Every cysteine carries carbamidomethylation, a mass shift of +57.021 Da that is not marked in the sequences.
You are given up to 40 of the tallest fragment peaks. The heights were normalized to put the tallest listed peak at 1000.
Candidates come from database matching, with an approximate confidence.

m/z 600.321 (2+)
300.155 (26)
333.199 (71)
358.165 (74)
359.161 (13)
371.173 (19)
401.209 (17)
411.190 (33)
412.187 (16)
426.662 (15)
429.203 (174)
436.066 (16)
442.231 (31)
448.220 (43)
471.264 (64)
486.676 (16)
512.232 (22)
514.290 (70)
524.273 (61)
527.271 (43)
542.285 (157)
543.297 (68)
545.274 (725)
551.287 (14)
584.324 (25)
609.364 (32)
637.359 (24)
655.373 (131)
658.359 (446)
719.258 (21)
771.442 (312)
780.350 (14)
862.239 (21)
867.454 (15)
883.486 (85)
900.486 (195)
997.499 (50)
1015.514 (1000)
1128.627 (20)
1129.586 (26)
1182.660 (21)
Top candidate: ALDELLPDWK
ID confidence: 0.99
Elemental formula: C56H86N12O17
Calculated mass: 1198.6234 Da
Cleavages seen: 7 of 9
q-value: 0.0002
Neutral mass: 1198.627 Da
Residues whose order the peaks leave open: A1-L2, W9-K10
Fragment assignments:
300.155 (26) <b3>
333.199 (71) <?>
358.165 (74) <int. LDE>
359.161 (13) <?>
371.173 (19) <?>
401.209 (17) <?>
411.190 (33) <b4-18>
412.187 (16) <?>
426.662 (15) <?>
429.203 (174) <b4>
436.066 (16) <?>
442.231 (31) <y7-17^2+>
448.220 (43) <y3>
471.264 (64) <?>
486.676 (16) <?>
512.232 (22) <?>
514.290 (70) <a5>
524.273 (61) <b5-18>
527.271 (43) <?>
542.285 (157) <b5>
543.297 (68) <?>
545.274 (725) <y4>
551.287 (14) <?>
584.324 (25) <?>
609.364 (32) <?>
637.359 (24) <b6-18>
655.373 (131) <b6>
658.359 (446) <y5>
719.258 (21) <?>
771.442 (312) <y6>
780.350 (14) <?>
862.239 (21) <?>
867.454 (15) <b8>
883.486 (85) <?>
900.486 (195) <y7>
997.499 (50) <y8-18>
1015.514 (1000) <y8>
1128.627 (20) <?>
1129.586 (26) <?>
1182.660 (21) <?>

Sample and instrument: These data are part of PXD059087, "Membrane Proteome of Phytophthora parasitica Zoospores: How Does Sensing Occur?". organism=Phytophthora nicotianae. The sample was digested using trypsin. Instrument for these spectra: timsTOF Pro.